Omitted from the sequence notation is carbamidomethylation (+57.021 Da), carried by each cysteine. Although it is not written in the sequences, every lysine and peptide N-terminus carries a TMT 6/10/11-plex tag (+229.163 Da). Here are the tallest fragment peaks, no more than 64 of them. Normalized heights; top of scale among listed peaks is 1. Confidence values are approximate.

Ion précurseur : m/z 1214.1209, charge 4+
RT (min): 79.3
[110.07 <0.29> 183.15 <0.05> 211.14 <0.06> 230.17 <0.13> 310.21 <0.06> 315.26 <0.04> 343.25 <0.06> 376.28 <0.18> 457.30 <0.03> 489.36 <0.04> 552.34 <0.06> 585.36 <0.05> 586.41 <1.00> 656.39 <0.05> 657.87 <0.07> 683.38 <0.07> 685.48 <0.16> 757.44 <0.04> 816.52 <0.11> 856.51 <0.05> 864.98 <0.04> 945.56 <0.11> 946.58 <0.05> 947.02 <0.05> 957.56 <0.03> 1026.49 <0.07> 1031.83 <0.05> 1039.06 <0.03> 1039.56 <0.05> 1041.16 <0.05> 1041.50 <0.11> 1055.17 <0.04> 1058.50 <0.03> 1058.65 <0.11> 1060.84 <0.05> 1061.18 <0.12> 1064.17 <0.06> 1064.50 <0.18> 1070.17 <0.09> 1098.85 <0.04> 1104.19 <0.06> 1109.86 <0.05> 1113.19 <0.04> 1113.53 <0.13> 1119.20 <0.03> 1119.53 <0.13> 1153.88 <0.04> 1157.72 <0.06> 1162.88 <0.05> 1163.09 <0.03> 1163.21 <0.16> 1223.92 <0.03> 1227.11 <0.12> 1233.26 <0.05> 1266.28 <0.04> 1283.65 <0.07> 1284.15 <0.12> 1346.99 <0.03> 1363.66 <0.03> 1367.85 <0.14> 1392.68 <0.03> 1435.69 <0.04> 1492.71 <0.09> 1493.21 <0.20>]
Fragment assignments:
- immonium H, 110.07
- internal PI-CO, 183.15
- internal PI, 211.14
- cleaved tag, 230.17
- internal PIV, 310.21
- a1, 315.26
- b1, 343.25
- y1, 376.28
- b2, 457.30
- y2, 489.36
- internal PIVLE, 552.34
- b3, 585.36
- y3, 586.41
- b4, 656.39
- b10++, 657.87
- internal PIVLEM, 683.38
- y4, 685.48
- b5, 757.44
- y5, 816.52
- b6, 856.51
- b14++, 864.98
- y6, 945.56
- b7, 957.56
- b17++, 1039.06
- b17++ isotope, 1039.56
- b26+++, 1041.16
- b26+++ isotope, 1041.50
- y7, 1058.65
- b27+++, 1070.17
- b28+++, 1119.20
- b28+++ isotope, 1119.53
- y8, 1157.72
- b29+++, 1162.88
- b29+++ isotope, 1163.21
- b20++, 1227.11
- b21++, 1283.65
- b21++ isotope, 1284.15
- b22++, 1363.66
- y10, 1367.85
- b24++, 1435.69
- b25++, 1492.71
- b25++ isotope, 1493.21
Likeliest peptide: LNQATVTSNRPGLFYGQCSEICGSNHSFMPIVLEMVPLK - 99%
Mods: only the fixed ones
Elemental formula: C208[13C]8H344N54[15N]2O62S4
Intensity explained: 78%
Backbone bonds with an ion: 27 of 38
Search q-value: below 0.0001
Order taken from the database: S8-R10, P11-F14, Y15-Q17, C18-E20, G23-S24, P30-I31

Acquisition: The sample analysed here came from Mus musculus. Sample conditions: strain: C57BL/6N; sex: male and female mixed in TMT set. Proteins were cut into peptides with trypsin. Peptides were fragmented with HCD and the spectra were recorded on Orbitrap Exploris 240.